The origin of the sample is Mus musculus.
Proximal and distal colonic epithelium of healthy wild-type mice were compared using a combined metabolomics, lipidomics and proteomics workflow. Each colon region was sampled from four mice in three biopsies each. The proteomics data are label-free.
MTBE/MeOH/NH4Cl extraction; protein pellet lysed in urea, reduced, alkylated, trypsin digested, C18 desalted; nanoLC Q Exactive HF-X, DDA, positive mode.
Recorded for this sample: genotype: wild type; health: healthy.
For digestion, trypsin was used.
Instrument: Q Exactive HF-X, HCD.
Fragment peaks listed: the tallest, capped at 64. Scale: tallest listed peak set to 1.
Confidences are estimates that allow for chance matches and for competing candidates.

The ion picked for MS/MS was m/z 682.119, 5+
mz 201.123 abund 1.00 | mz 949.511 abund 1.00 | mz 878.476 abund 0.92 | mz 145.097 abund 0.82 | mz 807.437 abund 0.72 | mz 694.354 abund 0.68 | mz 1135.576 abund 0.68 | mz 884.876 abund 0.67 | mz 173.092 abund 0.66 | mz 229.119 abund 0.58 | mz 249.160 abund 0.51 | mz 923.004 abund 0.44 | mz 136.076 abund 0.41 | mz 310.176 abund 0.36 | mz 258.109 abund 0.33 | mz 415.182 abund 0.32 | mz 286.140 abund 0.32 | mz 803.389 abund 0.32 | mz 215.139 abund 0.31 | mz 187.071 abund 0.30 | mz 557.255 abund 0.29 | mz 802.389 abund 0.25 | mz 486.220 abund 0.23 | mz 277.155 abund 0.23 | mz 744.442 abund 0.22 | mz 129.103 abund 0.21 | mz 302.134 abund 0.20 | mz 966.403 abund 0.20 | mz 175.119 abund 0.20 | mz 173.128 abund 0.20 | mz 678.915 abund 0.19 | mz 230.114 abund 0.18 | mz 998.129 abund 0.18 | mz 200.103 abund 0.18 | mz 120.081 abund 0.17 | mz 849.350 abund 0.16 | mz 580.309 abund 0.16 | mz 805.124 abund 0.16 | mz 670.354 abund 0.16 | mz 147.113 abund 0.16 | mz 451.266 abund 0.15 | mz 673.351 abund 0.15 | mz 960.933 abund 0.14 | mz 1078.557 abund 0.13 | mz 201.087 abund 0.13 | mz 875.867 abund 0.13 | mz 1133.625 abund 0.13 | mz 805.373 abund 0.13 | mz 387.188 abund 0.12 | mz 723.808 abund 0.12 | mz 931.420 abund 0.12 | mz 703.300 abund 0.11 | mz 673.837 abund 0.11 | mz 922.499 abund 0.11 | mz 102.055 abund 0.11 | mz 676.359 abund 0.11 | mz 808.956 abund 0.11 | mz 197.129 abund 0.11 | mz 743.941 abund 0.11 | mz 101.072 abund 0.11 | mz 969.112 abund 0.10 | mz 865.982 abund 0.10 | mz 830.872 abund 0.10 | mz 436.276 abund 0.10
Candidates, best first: {"TAELSLDQFHDKTPYTIMFGPDKC[+57.0215]GEDYK": "very likely, 90%"}
Mods: carbamidomethylation on C24
Molecular formula: C151H224N36O50S2
Theoretical neutral mass: 3405.5533 Da
Backbone bonds with an ion: 10 of 28
Taxon: Mus musculus
Neutral mass: 3405.559 Da
Fragment matches: a2 (145.097) | b2 (173.092) | Imm-Y (136.076) | y2 (310.176) | y1-H2O (129.103) | b3 (302.134) | y25 3+ (998.129) | Imm-F (120.081) | y1 (147.113) | y16 2+ (960.933) | y12 2+ (723.808) | y23 3+ (931.420) | Imm-E (102.055) | Imm-Q (101.072) | y24 3+ (969.112) | y14 2+ (830.872)